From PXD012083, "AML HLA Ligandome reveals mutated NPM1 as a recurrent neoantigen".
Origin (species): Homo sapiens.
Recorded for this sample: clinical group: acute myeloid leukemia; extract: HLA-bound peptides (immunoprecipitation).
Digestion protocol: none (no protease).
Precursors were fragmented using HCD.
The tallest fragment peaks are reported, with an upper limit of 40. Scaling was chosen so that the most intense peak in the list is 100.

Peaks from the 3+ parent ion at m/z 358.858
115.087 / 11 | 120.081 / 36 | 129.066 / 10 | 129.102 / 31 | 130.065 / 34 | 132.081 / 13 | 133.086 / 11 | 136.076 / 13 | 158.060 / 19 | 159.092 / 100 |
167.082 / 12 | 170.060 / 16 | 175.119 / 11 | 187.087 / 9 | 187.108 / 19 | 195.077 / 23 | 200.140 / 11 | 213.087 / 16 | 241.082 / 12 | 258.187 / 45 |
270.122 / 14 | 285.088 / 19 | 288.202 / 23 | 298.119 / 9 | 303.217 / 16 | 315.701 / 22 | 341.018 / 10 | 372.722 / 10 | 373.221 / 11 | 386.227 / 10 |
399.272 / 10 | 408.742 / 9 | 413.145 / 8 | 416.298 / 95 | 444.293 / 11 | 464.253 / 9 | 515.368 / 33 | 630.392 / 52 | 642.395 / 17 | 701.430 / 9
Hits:
- EEWDVKRL - 0.99
Mods: none
Calculated monoisotopic mass: 1073.5506 Da
Bonds covered: 5 of 7
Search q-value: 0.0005
Source protein: Non-structural maintenance of chromosomes element 1 homolog (NSMCE1, Q8WV22)
Residues: 29-36
Organism: Homo sapiens
Order taken from the database: R7-L8
Assigned peaks:
115.087 / 11 none | 120.081 / 36 none | 129.066 / 10 none | 129.102 / 31 none | 130.065 / 34 none | 132.081 / 13 none | 133.086 / 11 none | 136.076 / 13 none | 158.060 / 19 none | 159.092 / 100 immonium W |
167.082 / 12 none | 170.060 / 16 none | 175.119 / 11 none | 187.087 / 9 none | 187.108 / 19 none | 195.077 / 23 none | 200.140 / 11 y3-NH3++ | 213.087 / 16 none | 241.082 / 12 b2-H2O | 258.187 / 45 y4++ |
270.122 / 14 none | 285.088 / 19 none | 288.202 / 23 y2 | 298.119 / 9 none | 303.217 / 16 none | 315.701 / 22 y5++ | 341.018 / 10 none | 372.722 / 10 none | 373.221 / 11 none | 386.227 / 10 none |
399.272 / 10 y3-NH3 | 408.742 / 9 y6++ | 413.145 / 8 none | 416.298 / 95 y3 | 444.293 / 11 none | 464.253 / 9 y7-H2O++ | 515.368 / 33 y4 | 630.392 / 52 y5 | 642.395 / 17 none | 701.430 / 9 none